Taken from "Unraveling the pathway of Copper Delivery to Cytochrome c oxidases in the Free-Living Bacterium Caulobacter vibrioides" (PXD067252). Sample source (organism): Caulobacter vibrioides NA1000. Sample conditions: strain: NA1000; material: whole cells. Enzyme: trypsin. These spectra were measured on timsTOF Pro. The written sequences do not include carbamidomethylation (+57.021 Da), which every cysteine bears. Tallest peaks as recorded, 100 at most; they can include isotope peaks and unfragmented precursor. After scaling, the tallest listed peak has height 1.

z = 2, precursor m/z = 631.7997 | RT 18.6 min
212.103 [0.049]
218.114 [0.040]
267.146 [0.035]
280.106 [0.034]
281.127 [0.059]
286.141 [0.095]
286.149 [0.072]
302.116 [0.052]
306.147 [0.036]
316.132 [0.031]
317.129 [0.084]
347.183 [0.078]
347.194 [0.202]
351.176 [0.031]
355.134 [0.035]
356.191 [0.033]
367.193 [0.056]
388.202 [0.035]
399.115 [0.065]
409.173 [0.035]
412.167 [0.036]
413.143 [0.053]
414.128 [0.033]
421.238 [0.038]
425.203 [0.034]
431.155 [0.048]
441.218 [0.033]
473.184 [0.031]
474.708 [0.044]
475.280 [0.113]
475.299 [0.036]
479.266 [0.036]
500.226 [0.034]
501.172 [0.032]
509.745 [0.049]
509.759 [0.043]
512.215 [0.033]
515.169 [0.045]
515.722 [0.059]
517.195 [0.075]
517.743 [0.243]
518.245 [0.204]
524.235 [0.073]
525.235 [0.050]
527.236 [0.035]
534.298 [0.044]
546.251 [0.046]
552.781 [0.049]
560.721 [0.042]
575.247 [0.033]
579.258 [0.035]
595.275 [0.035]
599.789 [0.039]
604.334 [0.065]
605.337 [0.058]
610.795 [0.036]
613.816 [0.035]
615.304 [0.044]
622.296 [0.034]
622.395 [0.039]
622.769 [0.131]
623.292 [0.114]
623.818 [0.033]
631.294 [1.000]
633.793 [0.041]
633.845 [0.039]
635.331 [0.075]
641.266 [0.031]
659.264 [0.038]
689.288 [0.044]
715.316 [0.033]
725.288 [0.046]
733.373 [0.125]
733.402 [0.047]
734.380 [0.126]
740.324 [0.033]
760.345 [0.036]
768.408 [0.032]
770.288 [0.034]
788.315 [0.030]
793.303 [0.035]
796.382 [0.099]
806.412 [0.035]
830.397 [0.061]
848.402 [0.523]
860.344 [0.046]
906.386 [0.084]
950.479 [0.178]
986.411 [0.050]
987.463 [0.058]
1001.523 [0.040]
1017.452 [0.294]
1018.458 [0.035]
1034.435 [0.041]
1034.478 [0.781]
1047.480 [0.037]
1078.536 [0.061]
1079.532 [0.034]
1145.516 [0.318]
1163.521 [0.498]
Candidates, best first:
1. VEWDEEKAEK [high]
Modified residues: none; Chemical formula: C55H83N13O21; Monoisotopic mass: 1261.5826 Da; Error: +1.7 ppm; Backbone bonds with an ion: 7 of 9; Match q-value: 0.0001; Source protein: Aerobic-type carbon monoxide dehydrogenase, large subunit CoxL (CCNA_00021, A0A0H3C4A2); Protein positions: 288-297; Taxon: Caulobacter vibrioides; Precursor neutral mass: 1261.585 Da; Order taken from the database: A8-K10
Fragment annotation: 347.19 [y3]; 475.28 [y4]; 604.33 [y5]; 733.37 [y6]; 367.19 [y6++]; 848.40 [y7]; 1034.48 [y8]; 517.74 [y8++]; 1163.52 [y9]; 659.26 [b5]; 788.32 [b6]; 830.40 [y7-H2O]; 1017.45 [y8-NH3]; 1145.52 [y9-H2O]; 512.22 [b4-H2O]; 641.27 [b5-H2O]; 770.29 [b6-H2O]; 623.29 [p-NH3++]; 302.12 [WD internal]; 413.14 [EWD-H2O internal]; 431.16 [EWD internal]; 518.25 [y8++ isotope]; 1018.46 [y8-NH3 isotope]